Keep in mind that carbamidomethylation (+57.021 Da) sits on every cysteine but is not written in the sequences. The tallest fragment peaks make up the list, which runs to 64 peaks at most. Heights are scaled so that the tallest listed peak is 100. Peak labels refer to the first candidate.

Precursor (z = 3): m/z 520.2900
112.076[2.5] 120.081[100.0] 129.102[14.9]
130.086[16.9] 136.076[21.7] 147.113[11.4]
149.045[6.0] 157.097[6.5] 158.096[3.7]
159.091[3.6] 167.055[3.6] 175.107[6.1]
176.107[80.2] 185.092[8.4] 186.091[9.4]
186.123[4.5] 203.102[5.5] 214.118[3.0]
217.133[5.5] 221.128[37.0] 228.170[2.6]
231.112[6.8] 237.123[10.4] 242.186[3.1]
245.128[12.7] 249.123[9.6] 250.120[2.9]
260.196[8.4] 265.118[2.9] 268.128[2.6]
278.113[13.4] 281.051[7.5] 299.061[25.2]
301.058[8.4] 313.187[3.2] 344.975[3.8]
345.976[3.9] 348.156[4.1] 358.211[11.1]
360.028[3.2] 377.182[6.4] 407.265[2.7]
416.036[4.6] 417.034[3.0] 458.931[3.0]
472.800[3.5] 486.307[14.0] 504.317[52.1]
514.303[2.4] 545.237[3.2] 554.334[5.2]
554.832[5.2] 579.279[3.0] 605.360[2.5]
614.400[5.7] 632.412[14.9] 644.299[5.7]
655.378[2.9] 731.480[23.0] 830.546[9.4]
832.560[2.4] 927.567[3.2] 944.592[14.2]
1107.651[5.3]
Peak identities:
m/z 120.081: immonium F
m/z 129.102: y1-H2O
m/z 130.086: y1-NH3
m/z 136.076: immonium Y
m/z 147.113: y1
m/z 175.107: internal-TT-CO
m/z 185.092: internal-TT-H2O
m/z 186.123: internal-NV-CO
m/z 203.102: internal-TT
m/z 214.118: internal-NV
m/z 217.133: internal-PF-CO
m/z 221.128: a2
m/z 228.170: internal-VK
m/z 231.112: b2-H2O
m/z 237.123: internal-TY-CO
m/z 242.186: y2-H2O
m/z 245.128: internal-PF
m/z 249.123: b2
m/z 250.120: internal-YN-CO
m/z 260.196: y2
m/z 265.118: internal-TY
m/z 278.113: internal-YN
m/z 313.187: internal-NVV
m/z 358.211: internal-PFL
m/z 377.182: internal-YNV
m/z 407.265: y3
m/z 472.800: y8++
m/z 486.307: y4-H2O
m/z 504.317: y4
m/z 554.334: y9++
m/z 554.832: y9++ M+1
m/z 632.412: y5
m/z 655.378: y11++
m/z 731.480: y6
m/z 830.546: y7
m/z 927.567: y8-NH3
m/z 944.592: y8
m/z 1107.651: y9
Call: FTTTYNVVKPFLK isolated at M+1 - 0.90
Monoisotopic mass: 1556.8603 Da; Explained intensity: 70%; Protein's organism: Homo sapiens; Neutral mass: 1557.848 Da (M+1 peak); Order not shown by the fragments: F1-T2

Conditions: Source species: Homo sapiens. Fragmentation was done with HCD.